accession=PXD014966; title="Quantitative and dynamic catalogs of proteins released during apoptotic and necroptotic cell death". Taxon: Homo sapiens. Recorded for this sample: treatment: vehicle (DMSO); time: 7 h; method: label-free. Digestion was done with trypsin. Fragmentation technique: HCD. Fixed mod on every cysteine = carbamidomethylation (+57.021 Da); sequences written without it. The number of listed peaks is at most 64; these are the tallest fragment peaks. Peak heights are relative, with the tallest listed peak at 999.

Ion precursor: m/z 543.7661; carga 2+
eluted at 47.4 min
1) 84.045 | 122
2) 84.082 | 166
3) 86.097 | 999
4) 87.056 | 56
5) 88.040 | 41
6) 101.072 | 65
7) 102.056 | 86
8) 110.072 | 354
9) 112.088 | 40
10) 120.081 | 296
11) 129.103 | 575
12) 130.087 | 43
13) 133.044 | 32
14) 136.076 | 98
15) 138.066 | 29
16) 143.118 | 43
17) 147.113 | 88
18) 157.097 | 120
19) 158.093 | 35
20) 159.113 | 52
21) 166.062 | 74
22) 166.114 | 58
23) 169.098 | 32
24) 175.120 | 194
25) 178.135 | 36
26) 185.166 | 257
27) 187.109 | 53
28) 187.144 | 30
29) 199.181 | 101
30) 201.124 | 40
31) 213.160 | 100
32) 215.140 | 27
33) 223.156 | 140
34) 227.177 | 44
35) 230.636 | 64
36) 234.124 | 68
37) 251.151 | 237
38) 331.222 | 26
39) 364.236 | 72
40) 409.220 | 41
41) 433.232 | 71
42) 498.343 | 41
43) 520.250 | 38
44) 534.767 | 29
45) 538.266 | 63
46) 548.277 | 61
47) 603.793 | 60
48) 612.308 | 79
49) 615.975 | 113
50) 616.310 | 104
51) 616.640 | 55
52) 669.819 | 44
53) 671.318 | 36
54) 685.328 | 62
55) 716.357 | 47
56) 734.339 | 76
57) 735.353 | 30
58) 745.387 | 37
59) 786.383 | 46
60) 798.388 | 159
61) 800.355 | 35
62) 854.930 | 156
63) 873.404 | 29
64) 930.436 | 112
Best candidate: GVGSTFESFR (prob. 99%)
Mods: none
Theoretical neutral mass: 1085.5142 Da
Error: +3.2 ppm
Cleavages seen: 7 of 9
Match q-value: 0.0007
Protein's organism: Homo sapiens
Residues the ladder does not order: G1-V2, S8-F9
Peak annotations: a2 at 129.10 | F immonium at 120.08 | y1 at 175.12 | E-18 immonium at 84.05 | b2 at 157.10 | y8 at 930.44 | E immonium at 102.06 | y4 at 538.27 | y5 at 685.33 | y6 at 786.38 | y3 at 409.22 | R-17 immonium at 112.09 | y4-18 at 520.25 | y1-17 at 158.09 | prec-18^2 at 534.77 | y7 at 873.40